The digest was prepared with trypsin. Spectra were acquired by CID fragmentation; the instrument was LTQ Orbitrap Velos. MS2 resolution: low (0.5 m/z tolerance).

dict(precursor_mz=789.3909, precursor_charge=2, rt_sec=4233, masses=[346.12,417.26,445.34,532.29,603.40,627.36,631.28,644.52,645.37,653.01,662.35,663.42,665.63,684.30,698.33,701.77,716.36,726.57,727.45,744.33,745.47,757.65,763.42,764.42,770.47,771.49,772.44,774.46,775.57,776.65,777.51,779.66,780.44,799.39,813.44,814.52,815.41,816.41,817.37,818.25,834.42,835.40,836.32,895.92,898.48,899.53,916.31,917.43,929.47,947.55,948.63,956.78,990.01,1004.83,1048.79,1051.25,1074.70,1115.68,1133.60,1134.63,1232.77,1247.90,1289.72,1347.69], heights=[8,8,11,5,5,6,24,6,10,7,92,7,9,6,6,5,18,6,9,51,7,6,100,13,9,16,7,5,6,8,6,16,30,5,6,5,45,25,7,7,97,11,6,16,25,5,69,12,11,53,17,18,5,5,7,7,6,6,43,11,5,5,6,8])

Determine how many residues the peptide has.
It has 14 residues.

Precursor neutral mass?
1576.767 Da, calculated as (m/z − 1.00728) × 2.

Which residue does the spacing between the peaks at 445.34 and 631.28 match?
The step is 185.94; tryptophan (W) has residue mass 186.08 and matches it.

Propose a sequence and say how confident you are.
MVDVWLATPFEGGR (confident)

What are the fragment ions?
y6 = 662.35, y7 = 763.42, y8 = 834.42, y9 = 947.55, y10 = 1133.60, y11 = 1232.77, y12 = 1347.69, b3 = 346.12, b4 = 445.34, b5 = 631.28, b6 = 744.33, b7 = 815.41, b8 = 916.31, b11 = 1289.72, y6-NH3 = 645.37, y9-H2O = 929.47, y10-H2O = 1115.68, b8-H2O = 898.48, a4 = 417.26, a5 = 603.40, a6 = 716.36, precursor-H2O 2+ = 780.44, y6 13C = 663.42, y7 13C = 764.42, y8 13C = 835.40, b8-H2O 13C = 899.53, b8 13C = 917.43, y9 13C = 948.63, y10 13C = 1134.63

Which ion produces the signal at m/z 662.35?
m/z 662.35 corresponds to y6, i.e. the last 6 residues (PFEGGR), charge 1+.

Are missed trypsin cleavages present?
The peptide contains none.

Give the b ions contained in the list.
b3, b4, b5, b6, b7, b8 and b11.

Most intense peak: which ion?
m/z 763.42 is identified as y7, representing the last 7 residues (TPFEGGR), charge 1+.